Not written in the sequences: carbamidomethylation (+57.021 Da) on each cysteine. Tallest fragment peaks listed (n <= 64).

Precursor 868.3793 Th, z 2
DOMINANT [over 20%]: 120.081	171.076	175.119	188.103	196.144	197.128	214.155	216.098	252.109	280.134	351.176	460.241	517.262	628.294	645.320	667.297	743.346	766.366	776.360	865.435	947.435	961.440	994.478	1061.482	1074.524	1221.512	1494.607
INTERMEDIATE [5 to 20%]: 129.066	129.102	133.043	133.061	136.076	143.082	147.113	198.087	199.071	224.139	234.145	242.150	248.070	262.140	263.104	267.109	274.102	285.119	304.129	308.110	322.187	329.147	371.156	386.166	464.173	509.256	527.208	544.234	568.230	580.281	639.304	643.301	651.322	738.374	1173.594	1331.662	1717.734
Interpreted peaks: 175.12 = y1 +R; 580.28 = y5; 743.35 = y6 +Y; 947.44 = y8 +GF; 1061.48 = y9 +N; 1221.51 = y10 +C; 1494.61 = y13 +SGE; 242.15 = b2 +QI; 224.14 = b2-H2O; 214.16 = a2; 274.10 = int. SGE; 120.08 = immonium F; 133.04 = immonium C(cam); 136.08 = immonium Y
Peptide call: QISGECNGFYANGYR
P(correct): 99%
Mods: only the fixed ones
Formula: C74H106N22O25S
Monoisotopic mass: 1734.7420 Da
Backbone bonds with an ion: 7 of 14
Order not shown by the fragments: Q1-I2, S3-E5, G8-F9, A11-Y14

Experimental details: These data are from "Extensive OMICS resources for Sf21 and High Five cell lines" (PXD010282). Organisms in this study: Spodoptera frugiperda and Trichoplusia ni. Conditions of this sample: strain: Sf21; material: cells; extract: tryptic peptides, high pH reversed-phase prefractionated; method: MaxQuant Andromeda peak list, HCD FTMS. Proteins were cut into peptides with trypsin. Fragment m/z values are singly charged equivalents where a charge could be assigned, and as recorded otherwise.